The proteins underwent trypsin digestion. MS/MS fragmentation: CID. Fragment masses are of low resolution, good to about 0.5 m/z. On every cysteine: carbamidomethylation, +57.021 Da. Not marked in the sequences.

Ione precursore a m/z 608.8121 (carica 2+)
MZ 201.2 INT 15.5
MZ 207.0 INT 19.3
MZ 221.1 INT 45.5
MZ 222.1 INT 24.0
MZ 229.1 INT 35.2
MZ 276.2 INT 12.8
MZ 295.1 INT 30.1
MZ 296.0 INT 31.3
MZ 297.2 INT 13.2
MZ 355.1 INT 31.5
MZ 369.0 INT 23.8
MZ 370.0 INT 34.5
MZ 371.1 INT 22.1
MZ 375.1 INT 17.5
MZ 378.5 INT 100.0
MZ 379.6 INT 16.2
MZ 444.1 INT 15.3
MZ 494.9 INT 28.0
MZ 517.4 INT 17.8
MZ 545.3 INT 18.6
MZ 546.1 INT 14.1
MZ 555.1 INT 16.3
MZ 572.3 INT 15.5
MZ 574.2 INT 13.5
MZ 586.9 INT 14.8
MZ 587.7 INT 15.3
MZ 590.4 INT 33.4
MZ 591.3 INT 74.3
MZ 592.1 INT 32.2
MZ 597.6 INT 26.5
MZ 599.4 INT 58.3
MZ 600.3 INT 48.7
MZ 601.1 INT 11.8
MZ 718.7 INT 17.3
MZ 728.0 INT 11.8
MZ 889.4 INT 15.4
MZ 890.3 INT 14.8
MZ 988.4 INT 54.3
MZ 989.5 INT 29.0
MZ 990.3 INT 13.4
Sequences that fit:
1. VEVDNDGLVTR (confidence 99%)
Backbone bonds with an ion: 5 of 10; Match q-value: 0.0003; Precursor neutral mass: 1215.610 Da
Peaks accounted for: 201.2 = a2 | 229.1 = b2 | 276.2 = y2 | 375.1 = y3 | 494.9 = y9 2+ | 545.3 = y5 | 599.4 = precursor-H2O 2+ | 889.4 = y8 | 988.4 = y9 | 989.5 = y9 isotope